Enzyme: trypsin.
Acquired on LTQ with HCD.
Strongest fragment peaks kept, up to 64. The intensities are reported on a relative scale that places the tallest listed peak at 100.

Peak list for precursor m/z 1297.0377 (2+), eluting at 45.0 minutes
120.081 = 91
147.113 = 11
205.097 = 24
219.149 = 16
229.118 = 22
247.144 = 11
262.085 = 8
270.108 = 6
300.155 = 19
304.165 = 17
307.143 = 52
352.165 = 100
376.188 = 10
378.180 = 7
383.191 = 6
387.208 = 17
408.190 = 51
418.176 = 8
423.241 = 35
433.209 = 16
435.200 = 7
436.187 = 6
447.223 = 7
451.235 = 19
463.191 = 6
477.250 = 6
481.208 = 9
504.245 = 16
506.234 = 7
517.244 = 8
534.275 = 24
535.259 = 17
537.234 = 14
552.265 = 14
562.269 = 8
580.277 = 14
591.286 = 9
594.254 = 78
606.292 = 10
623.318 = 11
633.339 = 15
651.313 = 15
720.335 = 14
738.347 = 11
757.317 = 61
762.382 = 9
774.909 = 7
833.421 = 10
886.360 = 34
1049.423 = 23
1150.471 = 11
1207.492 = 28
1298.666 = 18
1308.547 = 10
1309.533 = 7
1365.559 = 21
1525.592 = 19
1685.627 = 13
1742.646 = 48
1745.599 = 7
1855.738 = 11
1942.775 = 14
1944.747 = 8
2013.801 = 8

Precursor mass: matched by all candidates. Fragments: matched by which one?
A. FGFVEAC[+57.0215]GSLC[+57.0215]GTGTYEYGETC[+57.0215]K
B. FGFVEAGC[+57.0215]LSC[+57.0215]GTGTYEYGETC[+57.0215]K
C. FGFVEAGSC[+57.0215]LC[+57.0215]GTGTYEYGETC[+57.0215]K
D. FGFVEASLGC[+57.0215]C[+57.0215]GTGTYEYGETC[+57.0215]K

Answer: D
Matches (b and y ions) = 20 for A, 20 for B, 20 for C and 24 for D.

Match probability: 0.99
Assignments:
147.113: y1
307.143: y2
408.190: y3
537.234: y4
594.254: y5
757.317: y6
886.360: y7
1049.423: y8
1150.471: y9
1207.492: y10
1308.547: y11
1365.559: y12
1525.592: y13
1685.627: y14
1742.646: y15
1855.738: y16
1942.775: y17
2013.801: y18
205.097: b2
352.165: b3
451.235: b4
580.277: b5
651.313: b6
738.347: b7
562.269: b5-H2O
720.335: b7-H2O
833.421: b8-H2O
423.241: a4
623.318: a6
219.149: internal FV-CO
229.118: internal VE
247.144: internal FV
262.085: internal TC[+57.0215]
300.155: internal VEA
304.165: internal GFV
376.188: internal FVE
418.176: internal SLGC[+57.0215]
433.209: internal GFVE
447.223: internal FVEA
120.081: imm F